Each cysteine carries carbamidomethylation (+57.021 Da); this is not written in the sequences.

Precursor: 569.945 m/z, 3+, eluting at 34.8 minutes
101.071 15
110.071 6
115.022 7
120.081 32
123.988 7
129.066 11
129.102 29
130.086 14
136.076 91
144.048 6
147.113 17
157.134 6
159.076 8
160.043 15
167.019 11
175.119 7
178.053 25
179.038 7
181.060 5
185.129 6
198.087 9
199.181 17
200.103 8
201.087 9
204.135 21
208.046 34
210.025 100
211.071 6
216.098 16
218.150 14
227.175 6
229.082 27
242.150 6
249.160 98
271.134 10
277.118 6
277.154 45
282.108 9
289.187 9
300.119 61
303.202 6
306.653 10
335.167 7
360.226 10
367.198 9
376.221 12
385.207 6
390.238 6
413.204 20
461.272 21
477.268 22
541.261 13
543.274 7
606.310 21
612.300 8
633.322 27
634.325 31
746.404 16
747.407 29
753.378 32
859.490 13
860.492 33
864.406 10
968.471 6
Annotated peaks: 300.119 [b3], 753.378 [y7], 120.081 [immonium F], 129.102 [y1-H2O], 229.082 [b2], 477.268 [y5], 606.310 [y6], 413.204 [b4], 147.113 [y1], 216.098 [int GAS], 101.071 [immonium Q], 218.150 [y2], 130.086 [y1-NH3], 541.261 [b5], 376.221 [y4], 864.406 [y8-NH3], 198.087 [int GAS-H2O], 282.108 [b3-H2O], 201.087 [a2], 289.187 [y3], 612.300 [b6], 200.103 [int AGA], 211.071 [b2-H2O], 385.207 [a4], 968.471 [y9]
Rank 1: (ac)-ADALQAGASQFETSAAK
Confidence: high, 99%
Lower-ranked matches: -
PTMs: acetylation on the N-terminus; Molecular formula: C72H114N20O28; Calculated mass: 1706.8111 Da; Bond coverage: 13 of 16; Order not shown by the fragments: A1-D2, G7-A8, S9-Q10

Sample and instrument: Sampled organism(s): Homo sapiens. Digestion: trypsin. These are HCD spectra.